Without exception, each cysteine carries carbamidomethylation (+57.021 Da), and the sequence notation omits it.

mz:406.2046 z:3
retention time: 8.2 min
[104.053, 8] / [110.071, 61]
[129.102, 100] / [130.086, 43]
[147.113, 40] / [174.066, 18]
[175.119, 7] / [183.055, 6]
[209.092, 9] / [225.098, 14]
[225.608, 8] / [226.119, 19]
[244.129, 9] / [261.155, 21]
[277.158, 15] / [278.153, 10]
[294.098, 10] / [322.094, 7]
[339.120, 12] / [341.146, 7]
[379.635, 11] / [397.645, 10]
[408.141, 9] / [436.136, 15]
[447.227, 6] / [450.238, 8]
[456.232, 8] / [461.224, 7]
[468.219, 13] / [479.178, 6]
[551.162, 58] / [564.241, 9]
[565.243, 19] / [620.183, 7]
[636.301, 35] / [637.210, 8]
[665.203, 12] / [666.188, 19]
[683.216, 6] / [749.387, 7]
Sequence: HSDKIGETAMK
Chance of being right: 0.99
PTMs: none
Elemental formula: C50H85N15O18S
Calculated monoisotopic mass: 1215.5918 Da
Mass error: +0.2 ppm
Share of listed intensity explained: 51%
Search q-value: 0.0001
Precursor neutral mass: 1215.592 Da
Explained peaks: 147.113 is y1+ | 278.153 is y2+ | 450.238 is y4+ | 636.301 is y6+ | 749.387 is y7+ | 225.098 is b2+ | 468.219 is b4+ | 129.102 is y1-H2O+ | 130.086 is y1-NH3+ | 225.608 is b4-H2O++ | 461.224 is b9-H2O++ | 104.053 is M immonium | 110.071 is H immonium

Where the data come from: In terms of species, the sample is from Homo sapiens. Conditions of this sample: material: right atrium biopsy; clinical group: mitral valve regurgitation; fraction: 2. Proteolysis: trypsin. Acquisition: HCD on Q Exactive.